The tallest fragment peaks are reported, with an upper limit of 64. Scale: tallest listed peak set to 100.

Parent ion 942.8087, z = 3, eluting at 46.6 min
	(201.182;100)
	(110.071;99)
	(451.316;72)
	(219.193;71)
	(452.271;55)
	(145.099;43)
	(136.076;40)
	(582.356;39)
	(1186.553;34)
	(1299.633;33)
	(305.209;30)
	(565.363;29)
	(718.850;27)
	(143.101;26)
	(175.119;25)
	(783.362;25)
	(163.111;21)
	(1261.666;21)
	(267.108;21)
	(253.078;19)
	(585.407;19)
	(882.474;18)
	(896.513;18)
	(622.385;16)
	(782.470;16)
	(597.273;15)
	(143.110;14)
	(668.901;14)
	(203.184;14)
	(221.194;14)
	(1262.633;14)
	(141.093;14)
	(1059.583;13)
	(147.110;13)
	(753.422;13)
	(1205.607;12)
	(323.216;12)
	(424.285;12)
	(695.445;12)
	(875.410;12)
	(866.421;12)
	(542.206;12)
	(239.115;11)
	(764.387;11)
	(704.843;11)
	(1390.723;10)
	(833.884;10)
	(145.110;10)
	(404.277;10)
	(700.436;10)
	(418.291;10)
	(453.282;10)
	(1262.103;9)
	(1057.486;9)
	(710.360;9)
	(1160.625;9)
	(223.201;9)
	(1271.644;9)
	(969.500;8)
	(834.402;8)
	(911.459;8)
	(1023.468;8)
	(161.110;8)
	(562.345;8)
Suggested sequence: (itraq8)-FLGMESC(cam)GIHETTYNSIMK(itraq8) [99%]
Chemical formula: C109[13C]14H196N30[15N]2O37S3
Explained intensity: 48%
Backbone bonds with an ion: 16 of 18
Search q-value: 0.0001
Assigned peaks: 451.316 y1, 582.356 y2, 695.445 y3, 782.470 y4, 896.513 y5, 1059.583 y6, 1160.625 y7, 1261.666 y8, 1390.723 y9, 764.387 y10++, 565.363 b2, 622.385 b3, 753.422 b4, 882.474 b5, 969.500 b6, 1186.553 b8, 1299.633 b9, 718.850 b10++, 783.362 b11++, 833.884 b12++, 875.410 b13-H2O++, 1057.486 b16-H2O++, 424.285 a1, 1271.644 a9, 239.115 internal-HE-CO, 267.108 internal-HE, 110.071 imm. H, 136.076 imm. Y

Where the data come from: The sample was taken from Penaeus vannamei. Experimental condition: material: hepatopancreas; treatment: white spot syndrome virus infection; time: 12 h post infection. The protease here was trypsin. Data acquired on Q Exactive HF.